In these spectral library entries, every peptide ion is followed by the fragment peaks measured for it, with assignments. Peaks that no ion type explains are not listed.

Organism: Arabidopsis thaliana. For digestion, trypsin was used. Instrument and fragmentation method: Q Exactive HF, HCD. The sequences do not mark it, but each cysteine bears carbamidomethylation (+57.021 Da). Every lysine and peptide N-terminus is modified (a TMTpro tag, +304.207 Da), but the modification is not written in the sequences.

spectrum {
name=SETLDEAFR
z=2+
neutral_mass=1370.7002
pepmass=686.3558
M/Z  relative abundance [%]  ion
102.055  16  imm. E
112.087  10  imm. R-NH3
120.081  38  imm. F
158.092  15  y(1)-NH3
175.119  71  y(1)
305.160  15  y(2)-NH3
305.214  22  whole tag
322.187  7  y(2)
392.245  11  b(1)
393.223  37  y(3)
504.255  6  y(4)-H2O
521.288  9  b(2)
522.266  100  y(4)
622.335  16  b(3)
637.291  7  y(5)
735.419  8  b(4)
850.445  29  b(5)
851.428  18  y(7)
979.489  12  b(6)
1050.525  9  b(7)
}
Reliability: 99%

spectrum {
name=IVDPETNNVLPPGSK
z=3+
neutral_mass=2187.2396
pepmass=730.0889
M/Z  relative abundance [%]  ion
102.056  18  imm. E
305.215  75  whole tag
346.717  20  y(4) 2+
390.304  30  a(1)
395.243  46  y(5) 2+
418.299  68  b(1)
451.320  80  y(1)
517.368  19  b(2)
595.373  23  y(3)
632.394  100  b(3)
692.427  45  y(4)
789.479  62  y(5)
858.491  31  b(5)
1286.684  60  b(9)
}
Reliability: 99%